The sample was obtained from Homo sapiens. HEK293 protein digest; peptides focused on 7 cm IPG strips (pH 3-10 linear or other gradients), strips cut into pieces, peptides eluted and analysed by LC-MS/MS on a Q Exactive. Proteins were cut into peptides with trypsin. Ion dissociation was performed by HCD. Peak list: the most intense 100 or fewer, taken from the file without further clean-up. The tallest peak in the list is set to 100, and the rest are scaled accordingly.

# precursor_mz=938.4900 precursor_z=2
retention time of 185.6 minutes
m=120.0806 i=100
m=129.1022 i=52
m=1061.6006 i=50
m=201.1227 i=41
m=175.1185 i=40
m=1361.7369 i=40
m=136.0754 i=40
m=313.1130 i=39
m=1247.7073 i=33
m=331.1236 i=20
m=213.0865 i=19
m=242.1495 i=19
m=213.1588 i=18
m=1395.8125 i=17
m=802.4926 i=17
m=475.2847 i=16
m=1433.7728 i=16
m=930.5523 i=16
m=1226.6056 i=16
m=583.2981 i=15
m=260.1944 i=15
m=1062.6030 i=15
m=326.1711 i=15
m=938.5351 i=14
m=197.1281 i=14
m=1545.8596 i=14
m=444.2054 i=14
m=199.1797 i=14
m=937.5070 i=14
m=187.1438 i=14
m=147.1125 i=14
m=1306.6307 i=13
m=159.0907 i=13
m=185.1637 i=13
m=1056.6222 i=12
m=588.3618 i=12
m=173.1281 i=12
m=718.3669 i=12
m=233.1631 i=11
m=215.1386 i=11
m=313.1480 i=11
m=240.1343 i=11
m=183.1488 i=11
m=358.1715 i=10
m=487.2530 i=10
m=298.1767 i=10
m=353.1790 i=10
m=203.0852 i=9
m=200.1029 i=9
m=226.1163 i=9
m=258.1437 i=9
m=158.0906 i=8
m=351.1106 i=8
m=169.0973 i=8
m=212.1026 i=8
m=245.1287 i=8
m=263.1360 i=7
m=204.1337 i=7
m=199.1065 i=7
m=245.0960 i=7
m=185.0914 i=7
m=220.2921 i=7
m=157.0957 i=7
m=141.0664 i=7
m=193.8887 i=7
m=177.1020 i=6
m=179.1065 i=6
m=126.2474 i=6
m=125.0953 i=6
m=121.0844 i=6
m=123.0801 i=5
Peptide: N(deam)SQLANSVMQTLLSQLK, strong; NSQ(deam)LANSVMQTLLSQLK, very weak
Positional isomers that this scan does not fully resolve.
Error: -6.2 ppm; Share of listed intensity explained: 32%; Backbone bonds with an ion: 11 of 16; Protein: Fanconi anemia group I protein (FANCI, Q9NVI1); Protein positions: 616-632; Taxon: Homo sapiens; Measured neutral mass: 1874.965 Da; Order not shown by the fragments: N1-Q3, S7-V8, T11-L12, S14-Q15
Interpreted peaks, taking the likeliest candidate: 129.1022 = y1-H2O, 147.1125 = y1, 260.1944 = y2, 313.1130 = b3-H2O, 331.1236 = b3, 444.2054 = b4, 475.2847 = y4, 588.3618 = y5, 802.4926 = y7, 930.5523 = y8, 1061.6006 = y9, 1062.6030 = y9 13C, 1247.7073 = y11, 1361.7369 = y12, 1545.8596 = y14